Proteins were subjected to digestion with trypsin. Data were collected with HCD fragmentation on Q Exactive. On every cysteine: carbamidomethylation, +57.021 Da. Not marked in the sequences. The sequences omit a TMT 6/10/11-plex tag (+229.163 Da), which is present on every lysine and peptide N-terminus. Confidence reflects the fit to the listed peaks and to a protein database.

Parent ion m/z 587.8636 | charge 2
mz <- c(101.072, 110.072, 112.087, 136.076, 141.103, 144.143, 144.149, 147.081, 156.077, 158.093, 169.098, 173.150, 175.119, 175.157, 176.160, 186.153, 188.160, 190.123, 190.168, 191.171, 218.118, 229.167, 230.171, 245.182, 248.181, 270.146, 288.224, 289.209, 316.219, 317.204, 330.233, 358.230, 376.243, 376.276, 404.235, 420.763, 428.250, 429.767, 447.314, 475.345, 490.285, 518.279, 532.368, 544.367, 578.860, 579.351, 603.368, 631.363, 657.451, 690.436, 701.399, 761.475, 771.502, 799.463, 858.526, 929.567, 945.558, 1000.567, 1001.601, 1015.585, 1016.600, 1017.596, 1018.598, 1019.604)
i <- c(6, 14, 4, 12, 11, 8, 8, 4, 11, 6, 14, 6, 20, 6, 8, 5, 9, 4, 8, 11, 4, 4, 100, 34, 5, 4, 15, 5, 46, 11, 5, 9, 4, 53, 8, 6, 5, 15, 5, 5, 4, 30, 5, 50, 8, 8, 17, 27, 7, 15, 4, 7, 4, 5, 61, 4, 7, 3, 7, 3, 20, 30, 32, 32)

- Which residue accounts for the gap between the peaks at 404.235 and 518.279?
  Measured gap 114.044 versus residue mass 114.043: a match to asparagine (N).

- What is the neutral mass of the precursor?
  In daltons, 1173.713, from (m/z − 1.00728) × 2.

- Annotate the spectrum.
  tag ion 230.171
a1 289.209
b1 317.204
a2 376.243
y1 376.276
b2 404.235
y6-H2O²⁺ 420.763
y6²⁺ 429.767
y2 447.314
a3 490.285
b3 518.279
y3 544.367
p-H2O²⁺ 578.860
p-NH3²⁺ 579.351
a4 603.368
b4 631.363
y4 657.451
y5 771.502
y6 858.526

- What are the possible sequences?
  SSNLPAK
P(correct): 99%
Alternative assignments: none